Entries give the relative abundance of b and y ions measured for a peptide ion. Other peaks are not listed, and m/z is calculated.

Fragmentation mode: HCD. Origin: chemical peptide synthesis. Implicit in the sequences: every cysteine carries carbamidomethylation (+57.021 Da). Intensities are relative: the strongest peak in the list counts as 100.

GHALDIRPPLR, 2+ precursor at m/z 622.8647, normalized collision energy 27
494.2358(100.00) (b(5))
376.2505(94.53) (y(6) 2+)
751.4937(93.26) (y(6))
266.1248(65.23) (b(3))
175.1190(63.28) (y(1))
482.3085(50.73) (y(4))
195.0876(41.09) (b(2))
763.4210(38.04) (b(7))
1070.6106(35.69) (b(10))
525.8246(13.53) (y(9) 2+)
607.3198(9.34) (b(6))
379.2088(8.46) (b(4))
1050.6418(8.34) (y(9))
638.4097(8.15) (y(5))
979.6047(7.71) (y(8))
957.5265(6.40) (b(9))
866.5207(5.94) (y(7))
860.4737(4.68) (b(8))

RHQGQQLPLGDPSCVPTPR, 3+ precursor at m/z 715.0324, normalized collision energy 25
368.1859(100.00) (b(6) 2+)
424.7279(82.81) (b(7) 2+)
913.4560(73.63) (y(8))
648.3243(71.48) (y(12) 2+)
848.4485(67.77) (b(7))
615.8206(51.66) (b(11) 2+)
457.2317(49.10) (y(8) 2+)
1295.6412(42.58) (y(12))
470.2722(30.00) (y(4))
473.2543(24.18) (b(8) 2+)
735.3645(24.07) (b(6))
1085.5044(23.88) (y(10))
529.7963(23.65) (b(9) 2+)
1230.6338(17.72) (b(11))
558.3071(15.84) (b(10) 2+)
607.3059(13.00) (b(5))
816.4033(9.73) (y(7))
1028.4829(8.13) (y(9))
294.1673(8.12) (b(2))
787.8782(7.92) (b(14) 2+)
1198.5885(7.87) (y(11))
704.8663(7.04) (y(13) 2+)
729.3712(6.47) (y(6))
837.4125(5.73) (b(15) 2+)
272.1717(5.33) (y(2))
479.2473(5.28) (b(4))
569.3406(5.28) (y(5))
175.1190(5.27) (y(1))
1058.5853(5.13) (b(9))
422.2259(3.71) (b(3))
304.1566(3.44) (b(5) 2+)

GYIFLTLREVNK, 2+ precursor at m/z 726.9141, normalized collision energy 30
1119.6521(100.00) (y(9))
859.4996(85.89) (y(7))
334.1761(76.95) (b(3))
972.5837(76.46) (y(8))
560.3297(53.47) (y(9) 2+)
616.8717(53.37) (y(10) 2+)
221.0921(47.95) (b(2))
261.1557(46.07) (y(2))
1192.6725(31.79) (b(10))
481.2445(23.95) (b(4))
758.4519(23.60) (y(6))
1306.7155(21.35) (b(11))
147.1128(20.09) (y(1))
1093.6040(16.89) (b(9))
645.3679(16.87) (y(5))
1232.7361(14.60) (y(10))
360.2242(8.76) (y(3))
695.3763(8.70) (b(6))
486.7955(8.47) (y(8) 2+)
964.5615(7.26) (b(8))
489.2667(5.71) (y(4))
698.4034(5.36) (y(11) 2+)
594.3286(5.33) (b(5))
430.2534(1.08) (y(7) 2+)

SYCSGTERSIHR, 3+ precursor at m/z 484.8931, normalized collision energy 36
601.7884(100.00) (y(10) 2+)
521.7731(43.46) (y(9) 2+)
175.1190(31.81) (y(1))
478.2570(11.33) (y(8) 2+)
512.2939(6.47) (y(4))
334.7012(6.29) (y(5) 2+)
251.1026(4.95) (b(2))
312.1779(4.69) (y(2))
683.3201(4.27) (y(11) 2+)
399.2225(2.49) (y(6) 2+)
449.7463(2.24) (y(7) 2+)
425.2619(1.62) (y(3))
411.1333(0.69) (b(3))

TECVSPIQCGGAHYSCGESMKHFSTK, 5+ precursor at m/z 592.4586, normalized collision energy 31
681.9539(100.00) (y(18) 3+)
628.6103(42.43) (y(17) 3+)
674.2814(42.14) (b(6))
577.2286(41.09) (b(5))
619.3198(27.49) (y(5))
942.4118(26.29) (y(17) 2+)
781.3423(25.05) (y(13) 2+)
391.1282(20.97) (b(3))
483.2473(17.90) (y(8) 2+)
794.6857(16.66) (y(21) 3+)
147.1128(16.54) (y(1))
231.0975(16.49) (b(2))
724.6400(15.42) (y(19) 3+)
787.3655(15.41) (b(7))
482.2609(14.73) (y(4))
849.8718(14.39) (y(14) 2+)
490.1966(13.17) (b(4))
335.1925(12.26) (y(3))
566.9169(11.45) (y(14) 3+)
248.1605(11.44) (y(2))
576.2793(10.73) (y(10) 2+)
965.4873(10.39) (y(8))
1022.4271(10.39) (y(18) 2+)
699.8107(9.61) (y(12) 2+)
747.4148(8.92) (y(6))
609.6031(7.04) (y(16) 3+)
762.3347(6.84) (y(20) 3+)
878.4553(6.15) (y(7))
590.5960(5.54) (y(15) 3+)
913.9011(5.24) (y(16) 2+)
310.1635(4.24) (y(5) 2+)

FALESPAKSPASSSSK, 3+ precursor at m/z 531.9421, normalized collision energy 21
688.3568(100.00) (y(14) 2+)
219.1128(34.18) (b(2))
723.8754(25.46) (y(15) 2+)
631.8148(24.84) (y(13) 2+)
567.2935(22.05) (y(12) 2+)
523.7775(13.00) (y(11) 2+)
663.3308(5.51) (y(7))
332.1969(4.18) (b(3))
332.1690(4.15) (y(7) 2+)
461.2395(3.44) (b(4))
375.6851(2.89) (y(8) 2+)
495.2409(2.51) (y(5))
466.2478(2.48) (b(9) 2+)
750.3629(2.45) (y(8))
566.2780(1.67) (y(6))
548.2715(1.65) (b(5))
716.3614(1.42) (b(7))
147.1128(1.39) (y(1))
931.4883(1.16) (b(9))
422.7318(1.13) (b(8) 2+)
844.4564(0.91) (b(8))
878.4578(0.74) (y(9))
439.7325(0.64) (y(9) 2+)
645.3243(0.62) (b(6))
408.2089(0.55) (y(4))

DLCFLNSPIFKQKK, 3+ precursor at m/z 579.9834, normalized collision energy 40
147.1128(100.00) (y(1))
229.1183(87.79) (b(2))
888.5665(22.29) (y(7))
678.4297(21.08) (y(5))
444.7869(16.03) (y(7) 2+)
275.2078(15.54) (y(2))
389.1489(14.58) (b(3))
531.3613(12.82) (y(4))
1089.6415(10.52) (y(9))
975.5986(8.93) (y(8))
488.3029(8.55) (y(8) 2+)
545.3244(7.07) (y(9) 2+)
601.8664(5.58) (y(10) 2+)
403.2664(5.57) (y(3))
791.5138(5.43) (y(6))

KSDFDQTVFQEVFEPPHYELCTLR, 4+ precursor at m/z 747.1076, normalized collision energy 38
643.3215(100.00) (y(10) 2+)
546.2687(46.73) (y(8) 2+)
954.4713(43.63) (y(7))
1285.6357(39.11) (y(10))
1188.5830(32.37) (y(9))
921.4312(27.05) (b(8))
594.7952(25.90) (y(9) 2+)
175.1190(25.02) (y(1))
791.4080(24.19) (y(6))
593.2566(17.41) (b(5))
822.3629(17.37) (b(7))
1091.5303(16.94) (y(8))
662.3654(16.80) (y(5))
721.3151(10.72) (b(6))
549.2814(8.81) (y(4))
478.2296(7.34) (b(4))
1414.6783(5.52) (y(11))
331.1612(4.92) (b(3))
288.2030(4.20) (y(2))
1068.4996(4.10) (b(9))
411.6851(2.97) (b(7) 2+)
389.2507(2.80) (y(3))

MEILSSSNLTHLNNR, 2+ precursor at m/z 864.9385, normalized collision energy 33
261.0904(100.00) (b(2))
1242.6185(51.42) (y(11))
374.1744(47.51) (b(3))
1155.5865(31.27) (y(10))
653.3478(25.83) (y(5))
754.3954(25.46) (y(6))
1068.5544(20.29) (y(9))
1355.7026(19.23) (y(12))
981.5225(18.15) (y(8))
403.2048(17.37) (y(3))
867.4796(15.01) (y(7))
621.8129(14.29) (y(11) 2+)
516.2889(13.53) (y(4))
678.3549(13.13) (y(12) 2+)
734.8970(9.72) (y(13) 2+)
175.1190(7.35) (y(1))
1468.7866(6.92) (y(13))
578.2969(3.70) (y(10) 2+)
975.4816(3.46) (b(9))